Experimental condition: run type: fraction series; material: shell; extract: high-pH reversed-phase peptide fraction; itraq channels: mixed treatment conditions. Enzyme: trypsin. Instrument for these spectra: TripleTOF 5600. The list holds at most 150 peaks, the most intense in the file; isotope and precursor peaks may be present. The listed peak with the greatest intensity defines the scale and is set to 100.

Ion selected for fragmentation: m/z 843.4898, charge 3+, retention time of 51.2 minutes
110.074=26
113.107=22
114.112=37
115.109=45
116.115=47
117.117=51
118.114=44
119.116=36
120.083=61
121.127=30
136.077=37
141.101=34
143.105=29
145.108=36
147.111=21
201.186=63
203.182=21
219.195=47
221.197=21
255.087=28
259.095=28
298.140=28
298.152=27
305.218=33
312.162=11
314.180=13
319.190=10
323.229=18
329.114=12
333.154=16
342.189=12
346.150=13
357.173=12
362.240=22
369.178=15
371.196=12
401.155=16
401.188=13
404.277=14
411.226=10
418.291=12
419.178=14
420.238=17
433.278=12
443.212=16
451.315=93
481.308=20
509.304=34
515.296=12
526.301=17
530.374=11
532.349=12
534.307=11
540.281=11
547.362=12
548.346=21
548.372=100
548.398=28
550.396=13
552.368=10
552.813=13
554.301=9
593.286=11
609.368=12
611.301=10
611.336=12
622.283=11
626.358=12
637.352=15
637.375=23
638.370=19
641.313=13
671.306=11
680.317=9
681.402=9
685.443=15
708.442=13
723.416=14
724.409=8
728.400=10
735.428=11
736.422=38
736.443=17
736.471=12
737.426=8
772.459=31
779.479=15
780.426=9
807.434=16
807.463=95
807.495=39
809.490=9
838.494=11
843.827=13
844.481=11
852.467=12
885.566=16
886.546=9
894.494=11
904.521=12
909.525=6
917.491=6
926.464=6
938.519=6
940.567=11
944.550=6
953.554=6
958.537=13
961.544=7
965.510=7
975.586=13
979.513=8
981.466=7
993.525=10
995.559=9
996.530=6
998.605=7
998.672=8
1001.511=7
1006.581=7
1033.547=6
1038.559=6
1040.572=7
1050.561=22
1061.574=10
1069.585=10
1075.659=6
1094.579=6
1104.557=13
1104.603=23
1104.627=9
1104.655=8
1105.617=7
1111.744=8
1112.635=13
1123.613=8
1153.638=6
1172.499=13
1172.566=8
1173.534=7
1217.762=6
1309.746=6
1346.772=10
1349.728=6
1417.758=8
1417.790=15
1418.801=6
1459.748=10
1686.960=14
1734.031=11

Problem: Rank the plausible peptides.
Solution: (itraq8)-GFQVAPAELEALLLSHPK(itraq8)
Match probability: 99%
Alternative assignments: none

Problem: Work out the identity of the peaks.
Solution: 451.315 -> y1, 548.372 -> y2, 685.443 -> y3, 772.459 -> y4, 362.240 -> b1, 509.304 -> b2, 637.352 -> b3, 736.422 -> b4, 807.463 -> b5, 904.521 -> b6, 1104.603 -> b8, 1417.790 -> b11, 547.362 -> y7-H2O^2, 958.537 -> b7-NH3, 481.308 -> a2, 609.368 -> a3, 298.140 -> int PAE, 369.178 -> int APAE, 411.226 -> int PAEL, 443.212 -> int AELE, 611.301 -> int PAELEA, 110.074 -> imm H, 113.107 -> tag reporter, 114.112 -> tag reporter, 115.109 -> tag reporter, 116.115 -> tag reporter, 117.117 -> tag reporter, 118.114 -> tag reporter, 119.116 -> tag reporter, 737.426 -> b4 M+1, 1418.801 -> b11 M+1

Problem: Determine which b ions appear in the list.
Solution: b1, b2, b3, b4, b5, b6, b8 and b11.

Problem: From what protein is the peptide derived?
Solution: Protein kinase domain-containing protein (Ahy_B04g068938, A0A444ZBC2), residues 1417 to 1434.

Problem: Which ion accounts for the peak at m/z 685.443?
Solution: The signal at m/z 685.443 corresponds to y3, namely the last 3 residues (HPK), charge 1+.

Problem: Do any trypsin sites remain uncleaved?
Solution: None present.